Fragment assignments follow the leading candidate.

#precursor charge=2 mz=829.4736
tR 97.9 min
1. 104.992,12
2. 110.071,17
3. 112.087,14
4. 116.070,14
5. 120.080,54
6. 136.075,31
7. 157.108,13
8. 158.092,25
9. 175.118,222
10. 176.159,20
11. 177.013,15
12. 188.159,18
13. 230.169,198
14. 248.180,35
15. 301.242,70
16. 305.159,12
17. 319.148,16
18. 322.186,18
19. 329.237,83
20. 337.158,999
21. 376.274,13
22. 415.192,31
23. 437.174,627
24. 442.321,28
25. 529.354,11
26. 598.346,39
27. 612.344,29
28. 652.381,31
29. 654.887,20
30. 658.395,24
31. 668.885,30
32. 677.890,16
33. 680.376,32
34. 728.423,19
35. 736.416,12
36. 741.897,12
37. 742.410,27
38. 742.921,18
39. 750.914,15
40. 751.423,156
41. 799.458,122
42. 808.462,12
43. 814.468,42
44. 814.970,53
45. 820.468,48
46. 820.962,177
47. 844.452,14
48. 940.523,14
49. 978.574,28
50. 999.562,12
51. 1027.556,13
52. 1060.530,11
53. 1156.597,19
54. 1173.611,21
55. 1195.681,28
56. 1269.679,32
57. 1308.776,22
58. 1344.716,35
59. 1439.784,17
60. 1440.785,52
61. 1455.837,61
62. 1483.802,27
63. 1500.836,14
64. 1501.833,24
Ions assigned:
175.118,y1
322.186,y2
978.574,y8
329.237,b1
442.321,b2
529.354,b3
680.376,b4
940.523,b6
1027.556,b7
157.108,y1-H2O
158.092,y1-NH3
305.159,y2-NH3
301.242,a1
652.381,a4
999.562,a7
820.468,precursor-H2O++
820.962,precursor-NH3++
112.087,Imm-R-NH3
120.080,Imm-F
230.169,tag ion
Best match: [TMT6plex]-VLSEIFSPVLFR with a sodium ion in place of a proton (+21.982 Da) (unlocalised)
Probability correct: 0.90
Species: Mus musculus | Neutral mass: 1656.933 Da

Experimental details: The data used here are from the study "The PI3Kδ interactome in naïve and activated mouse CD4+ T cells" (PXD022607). Sample: Mus musculus. Experimental condition: material: CD4+ T cell blasts; extract: streptavidin affinity purification; mixed: p110δ-AviTag vs control pull-down, unstimulated vs TCR-stimulated. Enzymatic digestion was performed using trypsin. The measurements used Q Exactive Plus as the mass spectrometer and HCD for fragmentation.